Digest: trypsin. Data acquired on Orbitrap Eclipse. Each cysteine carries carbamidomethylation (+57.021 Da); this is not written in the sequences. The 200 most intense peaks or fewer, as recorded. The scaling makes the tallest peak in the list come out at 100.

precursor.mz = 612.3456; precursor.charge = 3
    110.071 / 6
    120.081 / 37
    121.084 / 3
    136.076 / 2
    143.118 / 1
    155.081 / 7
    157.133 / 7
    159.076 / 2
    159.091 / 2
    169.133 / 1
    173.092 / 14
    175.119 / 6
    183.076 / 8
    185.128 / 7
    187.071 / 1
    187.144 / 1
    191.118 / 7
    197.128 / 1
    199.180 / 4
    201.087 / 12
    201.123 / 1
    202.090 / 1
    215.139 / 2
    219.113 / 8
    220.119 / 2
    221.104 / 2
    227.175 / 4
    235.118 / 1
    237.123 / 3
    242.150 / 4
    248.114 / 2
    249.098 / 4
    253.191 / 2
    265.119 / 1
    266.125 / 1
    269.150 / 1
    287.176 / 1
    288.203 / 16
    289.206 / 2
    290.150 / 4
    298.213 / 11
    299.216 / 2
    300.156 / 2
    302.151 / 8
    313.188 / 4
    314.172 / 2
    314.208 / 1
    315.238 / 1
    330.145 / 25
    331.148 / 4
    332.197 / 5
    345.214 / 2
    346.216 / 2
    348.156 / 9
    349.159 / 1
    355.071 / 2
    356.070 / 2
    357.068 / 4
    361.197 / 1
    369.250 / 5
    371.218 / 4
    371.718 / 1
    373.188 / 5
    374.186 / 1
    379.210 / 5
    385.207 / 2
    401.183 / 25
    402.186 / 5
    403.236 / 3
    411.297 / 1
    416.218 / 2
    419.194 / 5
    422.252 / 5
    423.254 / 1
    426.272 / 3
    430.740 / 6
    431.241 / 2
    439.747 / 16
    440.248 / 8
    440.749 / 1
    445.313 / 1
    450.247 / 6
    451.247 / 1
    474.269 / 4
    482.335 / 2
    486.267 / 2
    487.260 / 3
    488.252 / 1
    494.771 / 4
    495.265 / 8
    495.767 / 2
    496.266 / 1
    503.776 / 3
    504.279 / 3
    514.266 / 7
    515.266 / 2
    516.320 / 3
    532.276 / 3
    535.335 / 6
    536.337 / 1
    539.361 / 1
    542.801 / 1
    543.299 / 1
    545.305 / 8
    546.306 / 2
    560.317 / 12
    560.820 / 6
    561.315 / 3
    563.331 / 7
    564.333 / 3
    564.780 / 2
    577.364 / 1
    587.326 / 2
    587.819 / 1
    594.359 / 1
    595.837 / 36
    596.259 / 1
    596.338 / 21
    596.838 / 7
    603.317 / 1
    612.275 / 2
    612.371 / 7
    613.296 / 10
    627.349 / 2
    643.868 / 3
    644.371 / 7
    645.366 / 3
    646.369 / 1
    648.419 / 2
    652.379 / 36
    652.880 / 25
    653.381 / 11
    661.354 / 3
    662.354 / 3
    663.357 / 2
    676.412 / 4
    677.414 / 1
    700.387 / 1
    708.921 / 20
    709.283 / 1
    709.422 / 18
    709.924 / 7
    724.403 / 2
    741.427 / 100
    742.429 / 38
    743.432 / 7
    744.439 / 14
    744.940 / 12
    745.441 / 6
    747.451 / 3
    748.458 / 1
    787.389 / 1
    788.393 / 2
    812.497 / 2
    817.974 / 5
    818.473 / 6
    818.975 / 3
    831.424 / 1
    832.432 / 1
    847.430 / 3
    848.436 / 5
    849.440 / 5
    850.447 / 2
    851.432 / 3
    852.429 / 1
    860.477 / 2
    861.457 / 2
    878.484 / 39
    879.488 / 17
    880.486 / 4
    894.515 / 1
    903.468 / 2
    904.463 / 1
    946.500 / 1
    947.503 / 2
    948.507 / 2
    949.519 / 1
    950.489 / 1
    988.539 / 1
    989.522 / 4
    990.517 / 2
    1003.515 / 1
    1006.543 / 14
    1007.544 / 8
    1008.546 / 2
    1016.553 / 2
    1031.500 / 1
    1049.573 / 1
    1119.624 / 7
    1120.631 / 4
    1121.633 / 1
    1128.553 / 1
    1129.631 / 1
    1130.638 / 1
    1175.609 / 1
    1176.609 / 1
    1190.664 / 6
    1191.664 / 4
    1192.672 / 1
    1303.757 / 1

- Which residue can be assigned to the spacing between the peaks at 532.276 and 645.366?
  Taking the difference yields 113.090, in agreement with leucine or isoleucine (L/I), residue mass 113.084.

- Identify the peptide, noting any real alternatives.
  EAFALLALQHPVAGELR
Match confidence: 99%

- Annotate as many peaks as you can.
  immonium H 110.071, immonium F 120.081, immonium F+i 121.084, AL-CO internal 157.133, PV-CO internal 169.133, a2 173.092, y1 175.119, b2-H2O 183.076, AL internal 185.128, AF-CO internal 191.118, PV internal 197.128, LL-CO internal 199.180, b2 201.087, b2+i 202.090, AF internal 219.113, AF internal+i 220.119, LL internal 227.175, HP internal 235.118, LQ internal 242.150, QH internal 266.125, y2 288.203, y2+i 289.206, AFA internal 290.150, ALL internal 298.213, ALL internal+i 299.216, ALQ internal 313.188, b3-H2O 330.145, b3-H2O+i 331.148, FAL internal 332.197, b3 348.156, b3+i 349.159, ALLA internal 369.250, y7^2 371.218, y7^2+i 371.718, LQH internal 379.210, b4-H2O 401.183, b4-H2O+i 402.186, AFAL internal 403.236, LLAL internal 411.297, b4 419.194, LALQ internal 426.272, y8-H2O^2 430.740, y8-H2O^2+i 431.241, y8^2 439.747, y8^2+i 440.248, y8^2+2i 440.749, ALQH internal 450.247, ALQH internal+i 451.247, y4 474.269, y9-H2O^2 494.771, y9-NH3^2 495.265, y9-NH3^2+i 495.767, y9-NH3^2+2i 496.266, y9^2 503.776, a5 504.279, b5-H2O 514.266, b5-H2O+i 515.266, b5 532.276, y5 545.305, y5+i 546.306, y10^2 560.317, y10^2+i 560.820, b11-H2O^2 587.326, b11-NH3^2 587.819, y11^2 595.837, y11^2+i 596.338, y11^2+2i 596.838, b6-H2O 627.349, y12-NH3^2 643.868, y6 644.371, b6 645.366, b6+i 646.369, y12^2 652.379, y12^2+i 652.880, y12^2+2i 653.381, y13^2 708.921, y13^2+i 709.422, y13^2+2i 709.924, y7-NH3 724.403, y7 741.427, y7+i 742.429, y7+2i 743.432, y14^2 744.439, y14^2+i 744.940, y14^2+2i 745.441, y15^2 817.974, y15^2+i 818.473, y15^2+2i 818.975, y8-H2O 860.477, y8-NH3 861.457, y8 878.484, y8+i 879.488, y8+2i 880.486, y9-H2O 988.539, y9-NH3 989.522, y9-NH3+i 990.517, y9 1006.543, y9+i 1007.544, y9+2i 1008.546, y10 1119.624, y10+i 1120.631, y10+2i 1121.633, y11 1190.664, y11+i 1191.664, y11+2i 1192.672, y12 1303.757
Likely also present: DAITSGIEVVWTNTPTK, 3+, precursor 611.32. Ions: b2 187.071, b3 300.156, y3 345.214, y6 661.354, b8 787.389, y7 847.430, y8 946.500